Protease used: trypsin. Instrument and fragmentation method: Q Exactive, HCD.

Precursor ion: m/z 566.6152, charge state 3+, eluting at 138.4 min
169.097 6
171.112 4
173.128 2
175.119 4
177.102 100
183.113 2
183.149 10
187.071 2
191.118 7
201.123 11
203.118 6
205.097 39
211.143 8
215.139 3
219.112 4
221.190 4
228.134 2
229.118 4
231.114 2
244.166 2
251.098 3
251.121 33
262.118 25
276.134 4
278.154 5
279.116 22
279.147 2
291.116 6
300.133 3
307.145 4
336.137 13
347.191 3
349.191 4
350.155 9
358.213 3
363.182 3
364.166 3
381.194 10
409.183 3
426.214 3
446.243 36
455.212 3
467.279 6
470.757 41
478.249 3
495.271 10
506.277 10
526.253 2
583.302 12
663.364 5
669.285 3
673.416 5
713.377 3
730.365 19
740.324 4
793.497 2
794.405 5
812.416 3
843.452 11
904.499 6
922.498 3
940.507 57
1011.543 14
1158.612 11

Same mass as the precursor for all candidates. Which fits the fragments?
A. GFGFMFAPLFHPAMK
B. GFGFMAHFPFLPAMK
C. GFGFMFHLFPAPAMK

(A)
Counting the matched b and y ions gives 14 for A, 7 for B and 9 for C.

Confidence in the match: almost certain
Peak labels:
| m/z | ion |
|---|---|
| 278.154 | y2 |
| 349.191 | y3 |
| 446.243 | y4 |
| 583.302 | y5 |
| 730.365 | y6 |
| 843.452 | y7 |
| 940.507 | y8 |
| 470.757 | y8++ |
| 1011.543 | y9 |
| 506.277 | y9++ |
| 1158.612 | y10 |
| 205.097 | b2 |
| 262.118 | b3 |
| 409.183 | b4 |
| 669.285 | b6-H2O |
| 740.324 | b7-H2O |
| 177.102 | a2 |
| 381.194 | a4 |
| 169.097 | int AP |
| 183.149 | int PL-CO |
| 191.118 | int FA-CO |
| 211.143 | int PL |
| 219.112 | int FA |
| 251.121 | int FM-CO |
| 279.116 | int FM |
| 336.137 | int GFM |
| 350.155 | int MFA |
| 358.213 | int PLF |
| 495.271 | int PLFH |
| 663.364 | int PLFHPA |